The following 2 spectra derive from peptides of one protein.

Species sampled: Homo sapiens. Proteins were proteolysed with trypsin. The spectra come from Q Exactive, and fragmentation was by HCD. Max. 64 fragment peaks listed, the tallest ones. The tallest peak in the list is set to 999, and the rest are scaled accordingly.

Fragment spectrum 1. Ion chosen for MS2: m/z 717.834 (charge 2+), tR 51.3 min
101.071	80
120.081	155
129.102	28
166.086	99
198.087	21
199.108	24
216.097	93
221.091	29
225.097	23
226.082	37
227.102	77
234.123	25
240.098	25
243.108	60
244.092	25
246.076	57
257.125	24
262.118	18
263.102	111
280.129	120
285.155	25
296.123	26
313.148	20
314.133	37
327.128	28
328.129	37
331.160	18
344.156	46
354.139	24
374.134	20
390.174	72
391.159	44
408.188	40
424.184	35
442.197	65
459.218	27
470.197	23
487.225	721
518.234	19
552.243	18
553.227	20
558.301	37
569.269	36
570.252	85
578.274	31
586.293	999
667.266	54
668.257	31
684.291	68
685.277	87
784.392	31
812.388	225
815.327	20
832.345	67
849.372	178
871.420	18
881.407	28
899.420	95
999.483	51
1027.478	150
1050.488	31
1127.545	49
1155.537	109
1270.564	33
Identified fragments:
166.086  y1 +F
280.129  y2 +N
408.188  y3 +Q
849.372  y7
487.225  b4
586.293  b5 +V
812.388  b7 +PE
899.420  b8 +S
1027.478  b9 +Q
1155.537  b10 +Q
578.274  b10++
262.118  y2-H2O
263.102  y2-NH3
390.174  y3-H2O
391.159  y3-NH3
518.234  y4-H2O
832.345  y7-NH3
470.197  b4-NH3
569.269  b5-NH3
881.407  b8-H2O
558.301  a5
784.392  a7
871.420  a8
999.483  a9
1127.545  a10
198.087  internal-NT-H2O
199.108  internal-PE-CO
216.097  internal-NT
227.102  internal-PE
243.108  internal-QN
257.125  internal-QQ
296.123  internal-PES-H2O
314.133  internal-PES
344.156  internal-SQQ
570.252  internal-PESQQ
684.291  internal-PESQQN
101.071  imm. Q
120.081  imm. F
What it could be:
1. RNTDVPESQQNF, probability 99%

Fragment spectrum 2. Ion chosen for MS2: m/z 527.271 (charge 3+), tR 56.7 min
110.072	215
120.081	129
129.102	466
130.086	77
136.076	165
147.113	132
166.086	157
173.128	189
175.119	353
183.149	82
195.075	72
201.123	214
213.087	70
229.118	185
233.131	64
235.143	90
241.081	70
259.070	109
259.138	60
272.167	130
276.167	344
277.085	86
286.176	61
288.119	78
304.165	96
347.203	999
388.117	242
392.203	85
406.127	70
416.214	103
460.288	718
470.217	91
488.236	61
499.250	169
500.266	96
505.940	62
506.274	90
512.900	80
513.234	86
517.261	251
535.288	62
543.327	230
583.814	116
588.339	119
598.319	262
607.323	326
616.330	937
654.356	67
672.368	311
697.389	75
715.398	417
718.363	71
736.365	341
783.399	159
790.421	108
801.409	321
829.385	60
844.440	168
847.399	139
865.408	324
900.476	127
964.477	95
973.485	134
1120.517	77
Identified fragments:
175.119  y1 +R
276.167  y2 +T
347.203  y3 +A
460.288  y4 +I
607.323  y5 +M[Oxidation]
304.165  y5++
736.365  y6 +E
865.408  y7 +E
964.477  y8 +V
416.214  b4
517.261  b5 +T
616.330  b6 +V
715.398  b7 +V
844.440  b8 +E
973.485  b9 +E
1120.517  b10 +M[Oxidation]
543.327  y5-CH4SO
272.167  y5-CH4SO++
672.368  y6-CH4SO
801.409  y7-CH4SO
847.399  y7-H2O
900.476  y8-CH4SO
499.250  b5-H2O
598.319  b6-H2O
697.389  b7-H2O
588.339  a6
505.940  precursor-CH4SO+++
173.128  internal-TV-CO
201.123  internal-TV
229.118  internal-VE
277.085  internal-EM[Oxidation]
286.176  internal-IAT
288.119  internal-TGE
388.117  internal-EEM[Oxidation]-H2O
406.127  internal-EEM[Oxidation]
506.274  precursor-CH4SO+++ isotope
What it could be:
1. KTGETVVEEM[Oxidation]IATR, probability 99%

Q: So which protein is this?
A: PHD finger protein 3 (PHF3, Q92576).